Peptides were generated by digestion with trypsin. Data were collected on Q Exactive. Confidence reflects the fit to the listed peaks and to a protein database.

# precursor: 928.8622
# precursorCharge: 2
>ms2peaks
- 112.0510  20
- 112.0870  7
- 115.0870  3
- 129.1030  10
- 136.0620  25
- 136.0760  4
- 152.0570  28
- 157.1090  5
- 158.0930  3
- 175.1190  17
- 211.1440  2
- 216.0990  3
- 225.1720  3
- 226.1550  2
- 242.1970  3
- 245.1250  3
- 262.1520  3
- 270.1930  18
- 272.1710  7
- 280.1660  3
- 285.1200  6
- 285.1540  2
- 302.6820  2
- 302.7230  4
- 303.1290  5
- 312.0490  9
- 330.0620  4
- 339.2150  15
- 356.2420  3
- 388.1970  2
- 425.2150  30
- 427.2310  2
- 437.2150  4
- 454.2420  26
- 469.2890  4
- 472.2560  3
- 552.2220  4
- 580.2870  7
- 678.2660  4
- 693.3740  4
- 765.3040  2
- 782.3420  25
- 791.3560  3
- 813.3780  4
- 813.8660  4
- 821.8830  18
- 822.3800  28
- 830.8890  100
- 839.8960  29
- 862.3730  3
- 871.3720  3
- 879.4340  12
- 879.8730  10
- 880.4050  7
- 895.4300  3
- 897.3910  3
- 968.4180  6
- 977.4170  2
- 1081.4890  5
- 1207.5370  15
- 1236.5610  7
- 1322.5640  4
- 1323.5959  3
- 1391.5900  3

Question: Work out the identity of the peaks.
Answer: [(175.1190, "y_1 +R"), (262.1520, "y_2 +S"), (425.2150, "y_3 +Y"), (782.3420, "y_6 +NQD"), (968.4180, "y_8 +AD"), (1081.4890, "y_9 +I"), (270.1930, "b_2 +RL"), (552.2220, "b_4 +S[Phospho]D"), (157.1090, "y_1-H2O"), (158.0930, "y_1-NH3"), (245.1250, "y_2-NH3"), (1207.5370, "y_11-H3PO4"), (1322.5640, "y_12-H3PO4"), (339.2150, "b_3-H3PO4"), (454.2420, "b_4-H3PO4"), (678.2660, "b_6-H3PO4"), (791.3560, "b_7-H3PO4"), (862.3730, "b_8-H3PO4"), (977.4170, "b_9-H3PO4"), (242.1970, "a_2"), (879.8730, "p-H3PO4++"), (112.0870, "R-NH3 immonium"), (136.0760, "Y immonium")]

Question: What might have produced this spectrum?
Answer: RLS[Phospho]DGS[Phospho]IADNQDYSR
P(correct): 99%

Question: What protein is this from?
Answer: WSC-1 (wsc-1, V5IKT6), residues 278 to 292.